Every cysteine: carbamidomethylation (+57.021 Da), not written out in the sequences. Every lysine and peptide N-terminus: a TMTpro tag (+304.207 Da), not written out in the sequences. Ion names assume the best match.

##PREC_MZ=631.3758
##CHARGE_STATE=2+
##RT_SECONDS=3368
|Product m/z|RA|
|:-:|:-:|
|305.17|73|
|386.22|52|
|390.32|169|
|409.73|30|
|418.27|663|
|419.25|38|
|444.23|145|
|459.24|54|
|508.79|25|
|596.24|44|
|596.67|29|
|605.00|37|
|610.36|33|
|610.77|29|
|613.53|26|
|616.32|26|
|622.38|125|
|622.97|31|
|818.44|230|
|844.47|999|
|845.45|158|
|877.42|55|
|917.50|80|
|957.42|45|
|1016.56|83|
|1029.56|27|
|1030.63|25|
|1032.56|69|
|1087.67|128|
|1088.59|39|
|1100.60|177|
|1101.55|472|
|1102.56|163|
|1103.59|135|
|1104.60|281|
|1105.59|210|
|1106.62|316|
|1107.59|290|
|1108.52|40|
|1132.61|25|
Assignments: y4 (444.23), y8 (844.47), b1 +L (418.27), b5 (818.44), b6 +V (917.50), b7 +V (1016.56), b8 +A (1087.67), a1 (390.32), prec-H2O 2+ (622.38), b1 iso1 (419.25), y8 iso1 (845.45), b8 iso1 (1088.59)
Assignment: LPSSEVVAR, probability 0.98
Formula: C49[13C]7H97N13[15N]2O17
Precursor error: +0.6 ppm
Backbone bonds with an ion: 5 of 8
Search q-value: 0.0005
From protein: Putative transcriptional regulator of N-Acetylglucosamine utilization, GntR family (KY5_0695c, A0A291Q2G1)
Taxon: Streptomyces formicae
Neutral mass: 1260.737 Da
Stretches of unproven order: P2-E5

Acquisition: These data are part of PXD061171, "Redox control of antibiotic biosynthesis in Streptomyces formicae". The sample is from Streptomyces formicae. Recorded for this sample: material: whole-cell biomass; medium: SFM agar; time: 5 days growth. Enzyme: trypsin. Setup: Orbitrap Eclipse, CID. Low-resolution MS/MS; allow 0.5 m/z on fragment masses.